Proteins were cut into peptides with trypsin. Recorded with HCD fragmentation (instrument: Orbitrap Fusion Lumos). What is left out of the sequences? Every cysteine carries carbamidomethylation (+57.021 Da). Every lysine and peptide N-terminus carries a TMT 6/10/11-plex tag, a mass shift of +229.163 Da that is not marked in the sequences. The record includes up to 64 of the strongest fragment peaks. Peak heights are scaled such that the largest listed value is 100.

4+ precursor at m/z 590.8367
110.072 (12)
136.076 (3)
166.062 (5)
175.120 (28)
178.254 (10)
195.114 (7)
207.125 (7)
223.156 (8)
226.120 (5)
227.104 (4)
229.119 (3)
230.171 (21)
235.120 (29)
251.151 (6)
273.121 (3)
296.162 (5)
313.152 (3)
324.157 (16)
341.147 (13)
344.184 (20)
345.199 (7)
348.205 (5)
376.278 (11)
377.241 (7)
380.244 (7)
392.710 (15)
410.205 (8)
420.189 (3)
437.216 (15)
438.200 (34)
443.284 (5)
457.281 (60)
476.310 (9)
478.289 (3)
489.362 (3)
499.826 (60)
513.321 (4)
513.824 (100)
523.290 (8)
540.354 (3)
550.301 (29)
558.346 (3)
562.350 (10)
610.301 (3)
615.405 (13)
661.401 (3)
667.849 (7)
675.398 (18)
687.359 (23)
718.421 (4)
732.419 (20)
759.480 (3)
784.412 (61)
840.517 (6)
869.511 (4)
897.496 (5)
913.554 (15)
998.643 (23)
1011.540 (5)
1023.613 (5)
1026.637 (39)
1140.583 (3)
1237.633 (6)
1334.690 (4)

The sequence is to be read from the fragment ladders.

With m/z 590.8367 and charge 4+, the precursor has a neutral mass of 2359.318 Da.

y-ion ladder, read starting at the C-terminus, from H2O plus a proton (19.018):
y1 175.120: +156.102 = R
y3 437.216: +262.096 = a gap that could be D + F, or M + M
y4 550.301: +113.085 = L/I
y5 687.359: +137.058 = H
y6 784.412: +97.053 = P
y7 897.496: +113.084 = L/I
y8 1011.540: +114.044 = N
y9 1140.583: +129.043 = E
y10 1237.633: +97.050 = P
y11 1334.690: +97.057 = P
Taking the last y ion from MH+ leaves 1025.63 = a gap that this step does not resolve

From a start of one proton (1.007), the b ions read from the N-terminal end:
b1 345.199: +344.192 = D with the terminal +229.16
b3 759.480: +414.281 = a gap that could be G + K(+229.16)
b5 913.554: +154.074 = a gap that could be G + P
b6 1026.637: +113.083 = L/I

From these steps alone: D[414.281 Da][154.074 Da]LPPENLPHL[262.096 Da]R. Mass does not tell L from I, so L stands for either.

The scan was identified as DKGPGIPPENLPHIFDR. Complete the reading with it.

414.281 Da is K(tmt)G, whose residues add up to 414.279.
154.074 Da is PG, whose residues add up to 154.074.
262.096 Da is FD, whose residues add up to 262.095.
Whole peptide: calculated 2359.305 Da, measured 2359.318.

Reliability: high, 99%
Ions assigned:
* 110.072 = imm(H)
* 175.120 = y1
* 195.114 = PP internal
* 207.125 = PH-CO internal
* 223.156 = HI-CO internal
* 227.104 = PE internal
* 230.171 = whole tag
* 235.120 = PH internal
* 251.151 = HI internal
* 273.121 = y2-NH3
* 324.157 = PPE internal
* 341.147 = PEN internal
* 344.184 = y5++
* 345.199 = b1
* 348.205 = LPH internal
* 380.244 = b3++
* 392.710 = y6++
* 420.189 = y3-NH3
* 437.216 = y3
* 438.200 = PPEN internal
* 457.281 = b5++
* 513.824 = b6++
* 550.301 = y4
* 562.350 = b7++
* 610.301 = PHIFD internal
* 667.849 = y11++
* 675.398 = b9++
* 687.359 = y5
* 732.419 = b10++
* 759.480 = b3
* 784.412 = y6
* 897.496 = y7
* 913.554 = b5
* 998.643 = a6
* 1011.540 = y8
* 1026.637 = b6
* 1140.583 = y9
* 1237.633 = y10
* 1334.690 = y11